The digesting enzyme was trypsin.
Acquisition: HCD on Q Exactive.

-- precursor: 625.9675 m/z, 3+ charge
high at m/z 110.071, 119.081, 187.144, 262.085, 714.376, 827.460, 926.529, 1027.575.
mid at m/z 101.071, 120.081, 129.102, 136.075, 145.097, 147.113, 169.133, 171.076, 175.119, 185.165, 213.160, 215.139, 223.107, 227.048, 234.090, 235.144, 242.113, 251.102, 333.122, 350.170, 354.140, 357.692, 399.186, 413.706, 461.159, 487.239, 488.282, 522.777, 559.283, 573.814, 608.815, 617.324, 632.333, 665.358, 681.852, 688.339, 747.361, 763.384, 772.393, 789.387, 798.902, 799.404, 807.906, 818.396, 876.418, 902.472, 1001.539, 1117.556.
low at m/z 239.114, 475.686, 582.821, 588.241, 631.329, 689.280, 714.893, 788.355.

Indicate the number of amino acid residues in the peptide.
16 amino acid residues.

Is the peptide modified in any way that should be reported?
Yes, modified as follows: carbamidomethylation on C2 and deamidation on N6.

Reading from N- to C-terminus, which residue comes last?
R, that is, arginine.

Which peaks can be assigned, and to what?
y1 +R 175.12 | y4 +ALE 488.28 | y5 +E 617.32 | y6 +P 714.38 | y6++ 357.69 | y7 +L 827.46 | y8 +V 926.53 | y9 +T 1027.58 | y10++ +H 582.82 | y13++ +YTN(+0.98) 772.39 | y14++ +A 807.91 | b2 +TC(+57.02) 262.09 | b3 +A 333.12 | b8++ 475.69 | y10-H2O++ 573.81 | y11-H2O++ 631.33 | y12-H2O++ 681.85 | y13-H2O++ 763.38 | y14-H2O++ 798.90 | a2 234.09 | int(VL-CO) 185.17 | int(VL) 213.16 | int(HT) 239.11 | int(TN(+0.98)H) 354.14 | Imm-H 110.07 | Imm-Y 136.08 | y14-H2O++ iso1 799.40

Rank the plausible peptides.
1. TC(+57.02)AYTN(+0.98)HTVLPEALER 95%